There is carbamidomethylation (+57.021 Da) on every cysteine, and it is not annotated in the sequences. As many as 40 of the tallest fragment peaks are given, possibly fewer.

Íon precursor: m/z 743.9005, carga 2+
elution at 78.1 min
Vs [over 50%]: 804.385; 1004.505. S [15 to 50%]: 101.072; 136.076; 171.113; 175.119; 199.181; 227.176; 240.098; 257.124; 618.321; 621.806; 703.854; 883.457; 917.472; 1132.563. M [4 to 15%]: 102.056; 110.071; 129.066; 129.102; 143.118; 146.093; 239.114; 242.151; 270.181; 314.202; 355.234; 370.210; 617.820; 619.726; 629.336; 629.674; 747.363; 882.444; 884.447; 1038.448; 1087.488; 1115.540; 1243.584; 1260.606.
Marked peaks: 175.119 y1+ +R | 618.321 y5+ | 747.363 y6+ +E | 804.385 y7+ +G | 917.472 y8+ +I | 1004.505 y9+ +S | 1132.563 y10+ +Q | 227.176 b2+ +LL | 355.234 b3+ +Q | 1115.540 y10-NH3+ | 1243.584 y11-NH3+ | 621.806 y11-H2O++ | 199.181 a2+ | 143.118 int(IG-CO) | 171.113 int(IG) | 242.151 int(LQ) | 257.124 int(QQ) | 370.210 int(LQQ) | 101.072 Imm-Q | 102.056 Imm-E
Peptide call: LLQQSIGETNVER (confident, 99%)
Formula: C62H107N19O23
Calculated monoisotopic mass: 1485.7787 Da
Mass error: +5.2 ppm
Bond coverage: 8 of 12
Source protein: Zinc finger CCHC domain-containing protein 10 (ZCCHC10, Q8TBK6)
Location: 86-98
Residues whose order the peaks leave open: T9-E12

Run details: Derived from Homo sapiens. Sample details: material: cultured cells; method: SILAC triplex (light, medium, heavy), Q Exactive HCD DDA; mixed cell types: embryonic stem cells, embryonic stem cell-derived MSC, bone marrow-derived MSC; extract: chromatin-bound protein fraction; fraction: 2. Acquired with HCD fragmentation.